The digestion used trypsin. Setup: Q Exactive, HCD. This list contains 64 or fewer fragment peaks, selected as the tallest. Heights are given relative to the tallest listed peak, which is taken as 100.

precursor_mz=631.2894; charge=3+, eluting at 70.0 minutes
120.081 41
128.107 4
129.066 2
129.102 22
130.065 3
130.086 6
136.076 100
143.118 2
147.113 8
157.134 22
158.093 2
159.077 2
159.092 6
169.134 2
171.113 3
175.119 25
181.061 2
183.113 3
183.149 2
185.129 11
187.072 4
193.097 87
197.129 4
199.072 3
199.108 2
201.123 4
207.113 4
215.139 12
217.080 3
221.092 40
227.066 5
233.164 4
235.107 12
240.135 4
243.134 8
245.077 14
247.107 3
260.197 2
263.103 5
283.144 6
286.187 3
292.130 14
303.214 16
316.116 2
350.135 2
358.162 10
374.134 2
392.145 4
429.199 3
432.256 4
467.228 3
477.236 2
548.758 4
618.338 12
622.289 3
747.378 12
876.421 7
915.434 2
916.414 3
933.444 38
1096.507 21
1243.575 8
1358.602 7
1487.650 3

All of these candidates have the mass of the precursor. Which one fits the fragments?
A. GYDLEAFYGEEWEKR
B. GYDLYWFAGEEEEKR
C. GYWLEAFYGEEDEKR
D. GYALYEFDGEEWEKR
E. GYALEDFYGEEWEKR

Answer: E

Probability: 0.99
Peak annotations:
136.076  imm. Y
193.097  a2+
120.081  imm. F
221.092  b2+
933.444  y7+
175.119  y1+
157.134  internal-AL-CO
1096.507  y8+
303.214  y2+
292.130  b3+
245.077  internal-ED
747.378  y5+
215.139  internal-LE-CO
235.107  internal-YA
618.338  y4+
185.129  internal-AL
358.162  internal-LED
1243.575  y9+
243.134  internal-LE
1358.602  y10+
876.421  y6+
159.092  imm. W
227.066  internal-ED-H2O
263.103  internal-DF
548.758  y8++
392.145  internal-EDF
187.072  internal-GE
432.256  y3+
207.113  internal-YA-CO
467.228  y7++
217.080  internal-ED-CO
1487.650  y11+
429.199  internal-ALED
622.289  y9++
916.414  y7-NH3+
286.187  y2-NH3+
158.093  y1-NH3+
159.077  internal-GE-CO
316.116  internal-GEE
477.236  internal-YALE
350.135  internal-YGE
374.134  internal-EDF-H2O
915.434  y7-H2O+